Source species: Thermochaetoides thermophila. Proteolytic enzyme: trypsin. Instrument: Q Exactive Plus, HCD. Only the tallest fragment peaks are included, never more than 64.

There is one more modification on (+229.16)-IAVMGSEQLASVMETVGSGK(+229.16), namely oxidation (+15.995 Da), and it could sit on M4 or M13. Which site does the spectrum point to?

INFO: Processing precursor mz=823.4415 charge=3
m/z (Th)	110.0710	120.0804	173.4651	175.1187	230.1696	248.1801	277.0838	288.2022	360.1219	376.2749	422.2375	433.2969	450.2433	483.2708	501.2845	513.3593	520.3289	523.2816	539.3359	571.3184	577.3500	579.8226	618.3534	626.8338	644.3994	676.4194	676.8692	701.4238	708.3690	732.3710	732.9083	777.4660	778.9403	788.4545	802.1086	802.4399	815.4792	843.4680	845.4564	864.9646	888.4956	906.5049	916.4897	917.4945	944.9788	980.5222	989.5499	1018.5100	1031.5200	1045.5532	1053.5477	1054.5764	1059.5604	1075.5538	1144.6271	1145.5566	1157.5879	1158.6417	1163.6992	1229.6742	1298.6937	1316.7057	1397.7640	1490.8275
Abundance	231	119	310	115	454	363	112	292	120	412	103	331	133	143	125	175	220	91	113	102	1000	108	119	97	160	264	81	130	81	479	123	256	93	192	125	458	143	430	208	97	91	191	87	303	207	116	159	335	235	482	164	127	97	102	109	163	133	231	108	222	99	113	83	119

The site is M13, that is, (+229.16)-IAVMGSEQLASVM(+15.99)ETVGSGK(+229.16). When tested against b7 at 917.4945, b8 at 1045.5532 and b9 at 1158.6417, the placement at M13 holds and the placement at M4 does not.

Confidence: 99%
Labelled peaks:
376.2749 y1
433.2969 y2
520.3289 y3
577.3500 y4
676.4194 y5
777.4660 y6
906.5049 y7
1053.5477 y8
513.3593 b3
644.3994 b4
701.4238 b5
788.4545 b6
917.4945 b7
1045.5532 b8
1158.6417 b9
1229.6742 b10
1316.7057 b11
888.4956 y7-H2O
989.5499 y8-CH4SO
1298.6937 b11-H2O
1397.7640 b12-H2O
802.1086 precursor-CH4SO(3+)
277.0838 internal M(+15.99)E
230.1696 cleaved tag